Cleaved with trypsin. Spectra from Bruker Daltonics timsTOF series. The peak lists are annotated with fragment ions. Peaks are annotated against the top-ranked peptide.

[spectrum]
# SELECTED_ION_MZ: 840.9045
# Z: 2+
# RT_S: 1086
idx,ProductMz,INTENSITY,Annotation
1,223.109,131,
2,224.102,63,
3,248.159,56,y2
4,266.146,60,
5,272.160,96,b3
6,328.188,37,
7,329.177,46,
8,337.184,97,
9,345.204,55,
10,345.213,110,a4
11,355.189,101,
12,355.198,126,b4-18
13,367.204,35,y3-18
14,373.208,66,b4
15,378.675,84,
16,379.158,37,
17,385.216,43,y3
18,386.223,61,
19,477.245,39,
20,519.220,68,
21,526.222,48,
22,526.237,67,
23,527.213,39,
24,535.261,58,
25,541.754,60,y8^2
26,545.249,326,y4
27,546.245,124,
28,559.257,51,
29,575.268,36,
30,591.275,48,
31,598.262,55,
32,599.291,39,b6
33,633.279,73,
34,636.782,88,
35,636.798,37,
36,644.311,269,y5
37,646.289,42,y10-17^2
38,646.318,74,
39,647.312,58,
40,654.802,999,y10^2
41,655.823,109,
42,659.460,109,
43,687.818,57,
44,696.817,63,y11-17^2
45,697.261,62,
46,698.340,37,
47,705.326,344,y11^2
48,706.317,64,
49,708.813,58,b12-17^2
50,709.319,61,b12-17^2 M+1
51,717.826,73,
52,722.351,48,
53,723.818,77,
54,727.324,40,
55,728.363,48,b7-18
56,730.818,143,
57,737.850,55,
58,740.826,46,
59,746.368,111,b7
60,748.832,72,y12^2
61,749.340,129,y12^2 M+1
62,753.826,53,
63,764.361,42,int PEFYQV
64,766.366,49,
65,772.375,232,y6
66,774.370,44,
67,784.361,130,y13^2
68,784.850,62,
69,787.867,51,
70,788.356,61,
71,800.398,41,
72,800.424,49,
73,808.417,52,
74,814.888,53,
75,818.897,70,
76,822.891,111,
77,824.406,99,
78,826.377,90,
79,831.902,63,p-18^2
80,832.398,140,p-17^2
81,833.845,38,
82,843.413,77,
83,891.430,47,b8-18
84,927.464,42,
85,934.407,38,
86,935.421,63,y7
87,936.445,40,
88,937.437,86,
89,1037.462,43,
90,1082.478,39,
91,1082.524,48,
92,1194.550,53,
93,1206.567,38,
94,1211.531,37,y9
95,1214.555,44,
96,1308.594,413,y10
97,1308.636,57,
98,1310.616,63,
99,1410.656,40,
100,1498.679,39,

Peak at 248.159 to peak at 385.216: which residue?
Subtraction gives 137.057, which matches the residue mass of histidine (H) (137.059).

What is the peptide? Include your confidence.
1. LASTPEFYQVC[Carbamidomethyl]HTK [confident]